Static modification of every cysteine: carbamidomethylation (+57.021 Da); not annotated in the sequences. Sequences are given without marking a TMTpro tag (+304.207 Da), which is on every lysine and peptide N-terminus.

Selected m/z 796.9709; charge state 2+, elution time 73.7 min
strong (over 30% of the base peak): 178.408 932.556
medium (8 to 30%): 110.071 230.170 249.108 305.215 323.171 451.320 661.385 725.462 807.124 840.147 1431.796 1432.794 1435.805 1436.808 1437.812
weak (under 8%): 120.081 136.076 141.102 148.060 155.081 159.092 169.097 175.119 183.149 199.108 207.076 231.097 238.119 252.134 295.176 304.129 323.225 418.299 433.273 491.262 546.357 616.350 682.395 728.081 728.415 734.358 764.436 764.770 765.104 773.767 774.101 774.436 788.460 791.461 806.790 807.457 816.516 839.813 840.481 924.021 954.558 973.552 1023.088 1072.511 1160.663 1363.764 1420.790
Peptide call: QLDPLTIYGIR (fairly confident, 90%)
Mods: only the fixed ones; Chemical formula: C67[13C]7H122N16[15N]2O20; Calculated mass: 1591.9258 Da; Share of listed intensity explained: 29%; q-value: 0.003; Organism: Homo sapiens; Measured neutral mass: 1591.927 Da; Order not shown by the fragments: P4-I10
Identified fragments:
mz,ion
175.119,y1
932.556,y8
1160.663,y10
433.273,b1
546.357,b2
661.385,b3
491.262,y4-NH3
954.558,b6-H2O
788.460,parent-NH3^2
136.076,immonium Y
305.215,whole tag

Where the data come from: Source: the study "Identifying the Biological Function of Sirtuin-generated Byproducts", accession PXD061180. The sample comes from Homo sapiens. The sample: strain: HCT116; material: cell lysate; extract: soluble fraction after 48-58 °C heat gradient; multiplexed treatments: water control, O-acetyl-ADP-ribose, ADP-ribose, nicotinamide, NAD, AMP (1 mM each). Enzyme: trypsin. MS instrument: Orbitrap Fusion Lumos | fragmentation: HCD.